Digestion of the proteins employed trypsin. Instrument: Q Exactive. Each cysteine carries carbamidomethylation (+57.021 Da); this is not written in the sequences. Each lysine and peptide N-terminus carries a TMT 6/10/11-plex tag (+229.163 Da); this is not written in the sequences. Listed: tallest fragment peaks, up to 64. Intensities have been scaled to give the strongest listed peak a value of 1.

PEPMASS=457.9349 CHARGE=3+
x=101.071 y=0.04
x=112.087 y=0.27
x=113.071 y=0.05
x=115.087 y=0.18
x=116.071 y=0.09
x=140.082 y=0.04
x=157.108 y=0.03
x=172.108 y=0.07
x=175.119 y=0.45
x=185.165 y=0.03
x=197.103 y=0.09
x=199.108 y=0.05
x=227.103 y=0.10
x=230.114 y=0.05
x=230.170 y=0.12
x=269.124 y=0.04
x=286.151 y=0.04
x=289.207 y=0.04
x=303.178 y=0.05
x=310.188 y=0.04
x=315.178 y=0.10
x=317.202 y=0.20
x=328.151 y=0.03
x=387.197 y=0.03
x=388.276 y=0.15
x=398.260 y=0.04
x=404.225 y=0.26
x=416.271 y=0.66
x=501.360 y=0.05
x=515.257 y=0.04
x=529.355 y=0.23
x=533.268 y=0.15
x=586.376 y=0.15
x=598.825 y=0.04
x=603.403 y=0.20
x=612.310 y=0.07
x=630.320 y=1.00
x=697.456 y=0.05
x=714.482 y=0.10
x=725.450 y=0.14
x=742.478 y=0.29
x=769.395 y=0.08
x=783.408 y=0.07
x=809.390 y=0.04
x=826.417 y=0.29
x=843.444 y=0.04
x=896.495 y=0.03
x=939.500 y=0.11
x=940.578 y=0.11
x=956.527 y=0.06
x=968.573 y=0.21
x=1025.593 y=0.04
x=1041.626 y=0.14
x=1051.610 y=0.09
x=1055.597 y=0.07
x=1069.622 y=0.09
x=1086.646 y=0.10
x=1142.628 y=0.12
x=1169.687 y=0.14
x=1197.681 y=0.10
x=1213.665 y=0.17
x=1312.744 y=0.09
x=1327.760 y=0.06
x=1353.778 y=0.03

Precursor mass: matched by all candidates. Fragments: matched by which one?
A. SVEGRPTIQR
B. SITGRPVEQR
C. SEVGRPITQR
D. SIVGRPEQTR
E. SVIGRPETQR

It is E, SVIGRPETQR.

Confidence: firm
Ion assignments: {"101.07": "Imm-Q", "112.09": "Imm-R-NH3", "157.11": "y1-H2O", "175.12": "y1", "199.11": "internal PE-CO", "227.10": "internal PE", "230.11": "internal TQ", "230.17": "intact tag", "286.15": "y2-NH3", "289.21": "a1", "303.18": "y2", "317.20": "b1", "328.15": "internal PET", "387.20": "y3-NH3", "388.28": "a2", "398.26": "b2-H2O", "404.23": "y3", "416.27": "b2", "501.36": "a3", "515.26": "y4-H2O", "529.36": "b3", "533.27": "y4", "586.38": "b4", "612.31": "y5-H2O", "630.32": "y5", "714.48": "a5", "725.45": "b5-NH3", "742.48": "b5", "769.40": "y6-NH3", "826.42": "y7-NH3", "843.44": "y7", "939.50": "y8-NH3", "940.58": "a7", "956.53": "y8", "968.57": "b7", "1041.63": "a8", "1051.61": "b8-H2O", "1055.60": "y9", "1069.62": "b8", "1169.69": "a9", "1197.68": "b9"}